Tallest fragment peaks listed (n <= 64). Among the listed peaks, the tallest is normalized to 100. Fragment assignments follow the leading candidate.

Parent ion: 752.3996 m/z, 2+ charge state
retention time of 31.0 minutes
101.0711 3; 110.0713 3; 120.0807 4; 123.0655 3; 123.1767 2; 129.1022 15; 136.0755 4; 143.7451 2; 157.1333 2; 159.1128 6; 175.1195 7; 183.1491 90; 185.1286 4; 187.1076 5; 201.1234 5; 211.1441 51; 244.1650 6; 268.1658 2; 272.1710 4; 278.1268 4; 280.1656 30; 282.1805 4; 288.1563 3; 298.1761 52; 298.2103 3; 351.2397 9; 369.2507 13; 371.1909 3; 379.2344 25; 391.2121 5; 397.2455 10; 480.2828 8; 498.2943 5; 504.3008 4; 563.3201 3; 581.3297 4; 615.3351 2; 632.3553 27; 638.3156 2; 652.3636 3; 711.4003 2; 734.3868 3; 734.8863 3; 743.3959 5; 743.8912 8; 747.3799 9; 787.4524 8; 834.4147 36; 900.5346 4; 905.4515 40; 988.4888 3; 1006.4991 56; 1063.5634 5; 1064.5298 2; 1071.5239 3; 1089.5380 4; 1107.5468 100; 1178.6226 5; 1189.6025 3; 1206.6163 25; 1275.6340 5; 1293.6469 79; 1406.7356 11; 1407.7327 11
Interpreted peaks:
immonium Q: 101.0711
internal SV-CO: 159.1128
y1+: 175.1195
a2+: 183.1491
internal SV: 187.1076
internal LS: 201.1234
b2+: 211.1441
y2+: 278.1268
b3-H2O+: 280.1656
internal SVT: 288.1563
b3+: 298.1761
a4+: 369.2507
b4-H2O+: 379.2344
y3+: 391.2121
b4+: 397.2455
b5-H2O+: 480.2828
b5+: 498.2943
y4+: 504.3008
b6-H2O+: 581.3297
y5+: 632.3553
y12-H2O++: 638.3156
b7-H2O+: 652.3636
prec-H2O++: 743.3959
prec-H2O++ 13C: 743.8912
y6+: 747.3799
y7+: 834.4147
y8+: 905.4515
y9-H2O+: 988.4888
y9+: 1006.4991
y10-H2O+: 1089.5380
y10+: 1107.5468
y11+: 1206.6163
y12-H2O+: 1275.6340
y12+: 1293.6469
y13+: 1406.7356
y13+ 13C: 1407.7327
Sequence: PLSVTTASDQLLCR (almost certain, 99%)
Mods: none
Monoisotopic mass: 1502.7763 Da
Precursor mass error: +5.6 ppm
Share of listed intensity explained: 87%
Organism: Akkermansia muciniphila
Observed mass: 1502.785 Da
Cleavage: one end was not made by the enzyme
Residues whose order the peaks leave open: none

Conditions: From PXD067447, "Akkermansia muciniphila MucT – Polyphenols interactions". The sample derives from Akkermansia muciniphila ATCC BAA-835. The digestion used trypsin. Instrument and fragmentation method: Orbitrap Exploris 480, HCD.